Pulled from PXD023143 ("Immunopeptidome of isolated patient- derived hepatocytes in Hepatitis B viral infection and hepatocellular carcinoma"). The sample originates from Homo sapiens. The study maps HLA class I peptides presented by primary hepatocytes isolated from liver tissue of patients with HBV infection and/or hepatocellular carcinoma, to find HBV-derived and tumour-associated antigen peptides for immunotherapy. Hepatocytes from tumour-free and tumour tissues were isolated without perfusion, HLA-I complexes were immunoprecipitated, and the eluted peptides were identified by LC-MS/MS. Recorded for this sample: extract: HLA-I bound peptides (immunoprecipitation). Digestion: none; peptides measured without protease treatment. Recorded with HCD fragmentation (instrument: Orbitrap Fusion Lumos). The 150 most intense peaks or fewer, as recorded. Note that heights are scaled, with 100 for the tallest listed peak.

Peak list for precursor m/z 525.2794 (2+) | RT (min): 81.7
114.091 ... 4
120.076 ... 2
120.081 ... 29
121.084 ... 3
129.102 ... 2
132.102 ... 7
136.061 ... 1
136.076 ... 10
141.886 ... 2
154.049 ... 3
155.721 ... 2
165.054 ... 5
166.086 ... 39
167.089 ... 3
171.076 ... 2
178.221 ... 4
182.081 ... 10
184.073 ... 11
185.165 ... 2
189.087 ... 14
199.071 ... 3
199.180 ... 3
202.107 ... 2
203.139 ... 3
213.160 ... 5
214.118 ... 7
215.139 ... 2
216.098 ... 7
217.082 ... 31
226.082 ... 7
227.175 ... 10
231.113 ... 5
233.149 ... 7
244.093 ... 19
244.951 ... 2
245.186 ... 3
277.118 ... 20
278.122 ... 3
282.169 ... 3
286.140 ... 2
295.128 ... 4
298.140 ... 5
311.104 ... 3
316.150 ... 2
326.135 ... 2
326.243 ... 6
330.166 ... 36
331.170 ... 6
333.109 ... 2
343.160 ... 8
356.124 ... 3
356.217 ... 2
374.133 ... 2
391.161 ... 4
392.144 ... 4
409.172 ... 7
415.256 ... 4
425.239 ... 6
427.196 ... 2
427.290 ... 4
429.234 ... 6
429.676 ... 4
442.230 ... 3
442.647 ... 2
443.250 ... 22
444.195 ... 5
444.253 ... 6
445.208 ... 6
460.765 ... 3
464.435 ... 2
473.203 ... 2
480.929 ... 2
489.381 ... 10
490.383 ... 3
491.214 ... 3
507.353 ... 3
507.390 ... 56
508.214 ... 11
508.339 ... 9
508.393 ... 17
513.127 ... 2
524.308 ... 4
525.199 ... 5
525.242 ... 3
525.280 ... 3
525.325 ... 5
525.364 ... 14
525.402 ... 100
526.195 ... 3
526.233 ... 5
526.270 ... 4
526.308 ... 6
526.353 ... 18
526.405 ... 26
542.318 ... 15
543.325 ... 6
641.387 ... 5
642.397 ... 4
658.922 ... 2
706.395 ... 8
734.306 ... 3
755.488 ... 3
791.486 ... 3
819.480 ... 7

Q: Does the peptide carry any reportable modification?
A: No reportable modification.

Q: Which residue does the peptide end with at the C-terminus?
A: F, that is, phenylalanine.

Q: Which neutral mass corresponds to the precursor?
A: Neutral mass = 2 × (m/z − 1.00728) = 1048.544 Da.

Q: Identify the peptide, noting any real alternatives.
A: SEILVVNEF (prob. 99%)

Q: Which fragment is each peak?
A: 166.09: y(1), 330.17: b(3), 217.08: b(2), 120.08: Imm-F, 443.25: b(4), 277.12: y(2)-H2O, 244.09: internal NE, 542.32: b(5), 189.09: a(2), 227.18: internal IL, 343.16: internal VNE, 226.08: internal NE-H2O, 409.17: y(3), 214.12: internal VN, 216.10: internal NE-CO, 444.25: b(4) isotope, 425.24: b(4)-H2O, 331.17: b(3) isotope, 543.33: b(5) isotope, 326.24: internal ILV, 641.39: b(6), 213.16: internal LV, 391.16: y(3)-H2O, 415.26: a(4), 295.13: y(2), 392.14: y(3)-NH3, 199.07: b(2)-H2O, 278.12: y(2)-H2O isotope, 491.21: y(4)-NH3, 525.28: prec++, 199.18: internal IL-CO, 442.23: internal VVNE, 167.09: y(1) isotope, 121.08: Imm-F isotope, 356.22: internal EIL, 185.17: internal LV-CO

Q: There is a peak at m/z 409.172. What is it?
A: You are looking at y(3) at m/z 409.172, which corresponds to the last 3 residues (NEF), charge 1+.

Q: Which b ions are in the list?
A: b2, b3, b4, b5 and b6.

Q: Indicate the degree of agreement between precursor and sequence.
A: Theoretical m/z 525.2793; mass error +0.2 ppm.